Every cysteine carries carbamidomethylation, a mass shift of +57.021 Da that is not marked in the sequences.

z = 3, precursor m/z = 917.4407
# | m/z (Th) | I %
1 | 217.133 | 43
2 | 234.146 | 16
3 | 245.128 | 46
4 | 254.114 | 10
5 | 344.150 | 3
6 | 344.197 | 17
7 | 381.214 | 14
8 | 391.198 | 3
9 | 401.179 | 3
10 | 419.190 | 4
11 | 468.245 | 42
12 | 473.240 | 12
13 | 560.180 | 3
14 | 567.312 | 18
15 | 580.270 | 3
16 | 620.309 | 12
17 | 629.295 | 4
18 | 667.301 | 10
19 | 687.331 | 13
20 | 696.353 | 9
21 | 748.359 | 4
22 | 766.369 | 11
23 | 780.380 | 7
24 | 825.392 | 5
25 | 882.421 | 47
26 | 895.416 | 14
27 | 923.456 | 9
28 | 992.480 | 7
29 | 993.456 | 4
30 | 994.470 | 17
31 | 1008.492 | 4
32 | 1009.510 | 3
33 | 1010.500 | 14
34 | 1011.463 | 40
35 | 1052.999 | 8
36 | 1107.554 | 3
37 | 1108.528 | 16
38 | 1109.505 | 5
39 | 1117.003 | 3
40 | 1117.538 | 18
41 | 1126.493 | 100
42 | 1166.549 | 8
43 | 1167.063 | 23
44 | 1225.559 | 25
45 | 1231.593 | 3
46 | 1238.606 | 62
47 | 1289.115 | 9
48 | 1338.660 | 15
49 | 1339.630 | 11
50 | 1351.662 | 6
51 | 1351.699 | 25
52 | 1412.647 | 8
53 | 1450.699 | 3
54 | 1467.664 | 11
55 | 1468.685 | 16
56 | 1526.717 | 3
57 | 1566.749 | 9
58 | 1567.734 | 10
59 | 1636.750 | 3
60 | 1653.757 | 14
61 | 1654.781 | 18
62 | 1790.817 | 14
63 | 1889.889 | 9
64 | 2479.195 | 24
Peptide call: SSPFVEVDVHSVELVDEGEEVSFSK
Assignment confidence: secure, 99%
Modifications: none
Chemical formula: C121H184N28O45
Monoisotopic mass: 2749.2970 Da
Mass error: +1.2 ppm
Matched intensity: 65%
Bond coverage: 18 of 24
Neutral mass: 2749.300 Da
Explained peaks: 217.133 = internal PF-CO | 234.146 = y2 | 245.128 = internal PF | 254.114 = b3-H2O | 344.197 = internal PFV | 381.214 = y3 | 391.198 = a4 | 401.179 = b4-H2O | 419.190 = b4 | 468.245 = y4 | 473.240 = internal PFVE | 567.312 = y5 | 629.295 = b6-H2O | 687.331 = internal PFVEVD | 696.353 = y6 | 825.392 = y7 | 882.421 = y8 | 993.456 = y9-H2O | 994.470 = y18-NH3^2 | 1011.463 = y9 | 1108.528 = y20-NH3^2 | 1126.493 = y10 | 1166.549 = y21^2 | 1225.559 = y11 | 1231.593 = y22-NH3^2 | 1338.660 = y12 | 1412.647 = b13 | 1467.664 = y13 | 1566.749 = y14 | 1636.750 = y15-NH3 | 1653.757 = y15 | 1790.817 = y16 | 1889.889 = y17 | 2479.195 = y22

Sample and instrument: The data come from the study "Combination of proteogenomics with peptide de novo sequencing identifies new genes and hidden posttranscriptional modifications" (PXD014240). This sample is of Sordaria macrospora origin. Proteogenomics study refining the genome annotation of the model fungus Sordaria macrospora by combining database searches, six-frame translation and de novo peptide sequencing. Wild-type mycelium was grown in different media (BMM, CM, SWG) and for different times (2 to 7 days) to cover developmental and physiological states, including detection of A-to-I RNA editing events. Proteins were subjected to digestion with trypsin.